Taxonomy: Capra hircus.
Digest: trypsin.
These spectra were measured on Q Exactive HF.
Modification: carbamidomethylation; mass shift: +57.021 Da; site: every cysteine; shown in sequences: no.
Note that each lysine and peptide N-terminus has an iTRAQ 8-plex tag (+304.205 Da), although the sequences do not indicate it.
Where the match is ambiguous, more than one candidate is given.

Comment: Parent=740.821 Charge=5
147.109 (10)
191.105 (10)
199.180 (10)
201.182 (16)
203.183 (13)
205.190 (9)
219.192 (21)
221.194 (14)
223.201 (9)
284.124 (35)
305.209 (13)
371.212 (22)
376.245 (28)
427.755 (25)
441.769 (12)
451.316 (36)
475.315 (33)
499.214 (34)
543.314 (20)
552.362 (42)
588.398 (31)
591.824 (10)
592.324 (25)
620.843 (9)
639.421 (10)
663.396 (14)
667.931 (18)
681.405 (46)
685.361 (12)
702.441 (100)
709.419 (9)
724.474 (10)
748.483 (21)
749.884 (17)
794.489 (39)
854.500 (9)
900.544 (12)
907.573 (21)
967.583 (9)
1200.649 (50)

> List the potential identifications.
AHVEIITDGEEPADMIQVLGPKPSLK
Reliability: 0.98

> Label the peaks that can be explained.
{"451.316": "y1", "748.483": "y4", "639.421": "y6++", "667.931": "y7++", "724.474": "y8++", "376.245": "b1", "371.212": "b4++", "854.500": "b5", "427.755": "b5++", "967.583": "b6", "620.843": "b9++", "685.361": "b10++", "749.884": "b11++", "284.124": "int(PAD)", "305.209": "cleaved tag"}
Probably co-isolated: AVLNPTNADILIETK (3+), giving b2 475.315, y2 552.362, b3 588.398, y3 681.405, b4 702.441, y4 794.489, b6 900.544, y5 907.573, b9 1200.649